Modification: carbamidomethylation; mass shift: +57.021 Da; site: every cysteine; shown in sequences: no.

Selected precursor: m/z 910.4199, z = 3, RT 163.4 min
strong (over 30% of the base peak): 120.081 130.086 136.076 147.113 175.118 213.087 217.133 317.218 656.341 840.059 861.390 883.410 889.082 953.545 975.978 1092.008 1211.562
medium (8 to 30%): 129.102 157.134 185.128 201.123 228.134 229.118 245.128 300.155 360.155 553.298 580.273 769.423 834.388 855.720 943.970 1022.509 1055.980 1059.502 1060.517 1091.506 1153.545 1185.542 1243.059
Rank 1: FPDSTACPYLCFSVLM(ox)LAGLDGIK and a potassium ion in place of a proton (+37.956 Da), position not fixed by the fragments (0.40) or something else (0.60)
Ions assigned: {"y1+": 147.11, "y3+": 317.22, "y17++": 975.98, "y18++": 1055.98, "y19++": 1091.51, "y21++": 1185.54, "y22++": 1243.06, "y23+++": 861.39, "b2+": 245.13, "b3+": 360.16, "y1-H2O+": 129.10, "y1-NH3+": 130.09, "y17-CH4SO++": 943.97, "y21-CH4SO++": 1153.55, "a2+": 217.13, "parent-CH4SO+++": 889.08, "imm(F)": 120.08, "imm(Y)": 136.08, "y19++ 13C": 1092.01}

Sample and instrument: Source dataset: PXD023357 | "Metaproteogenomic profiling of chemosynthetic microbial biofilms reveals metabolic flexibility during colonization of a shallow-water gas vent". Enzymatic digestion was performed using trypsin.